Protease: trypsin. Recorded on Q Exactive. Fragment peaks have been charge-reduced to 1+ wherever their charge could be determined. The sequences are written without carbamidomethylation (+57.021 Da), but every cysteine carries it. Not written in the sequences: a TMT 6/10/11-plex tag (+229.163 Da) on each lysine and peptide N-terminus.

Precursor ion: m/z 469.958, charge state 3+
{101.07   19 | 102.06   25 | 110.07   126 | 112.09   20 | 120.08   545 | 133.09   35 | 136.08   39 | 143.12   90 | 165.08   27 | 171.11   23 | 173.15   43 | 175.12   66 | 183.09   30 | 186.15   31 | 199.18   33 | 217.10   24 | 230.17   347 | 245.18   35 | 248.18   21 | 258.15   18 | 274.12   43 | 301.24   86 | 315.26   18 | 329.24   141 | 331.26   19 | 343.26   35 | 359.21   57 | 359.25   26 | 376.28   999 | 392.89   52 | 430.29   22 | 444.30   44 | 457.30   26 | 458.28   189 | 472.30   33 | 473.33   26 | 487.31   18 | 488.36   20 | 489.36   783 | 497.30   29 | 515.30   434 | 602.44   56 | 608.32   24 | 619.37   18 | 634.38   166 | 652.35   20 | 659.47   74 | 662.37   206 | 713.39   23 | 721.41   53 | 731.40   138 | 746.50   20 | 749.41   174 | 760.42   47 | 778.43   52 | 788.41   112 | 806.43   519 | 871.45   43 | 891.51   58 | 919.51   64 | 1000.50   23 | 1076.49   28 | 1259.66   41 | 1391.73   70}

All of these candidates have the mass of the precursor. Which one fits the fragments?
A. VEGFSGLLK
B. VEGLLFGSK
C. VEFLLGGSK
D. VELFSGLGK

A
b and y ion matches: 13 for A, 4 for B, 3 for C and 3 for D.

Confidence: near certain
Fragment annotation: 102.06 [imm E] | 120.08 [imm F] | 143.12 [internal GL-CO] | 171.11 [internal GL] | 230.17 [tag ion] | 245.18 [y2^2] | 258.15 [internal SGL] | 301.24 [a1] | 329.24 [b1] | 359.25 [y1-NH3] | 376.28 [y1] | 430.29 [a2] | 458.28 [b2] | 487.31 [a3] | 489.36 [y2] | 497.30 [b3-H2O] | 515.30 [b3] | 602.44 [y3] | 634.38 [a4] | 659.47 [y4] | 662.37 [b4] | 721.41 [a5] | 731.40 [b5-H2O] | 746.50 [y5] | 749.41 [b5] | 778.43 [a6] | 788.41 [b6-H2O] | 806.43 [b6] | 891.51 [a7] | 919.51 [b7]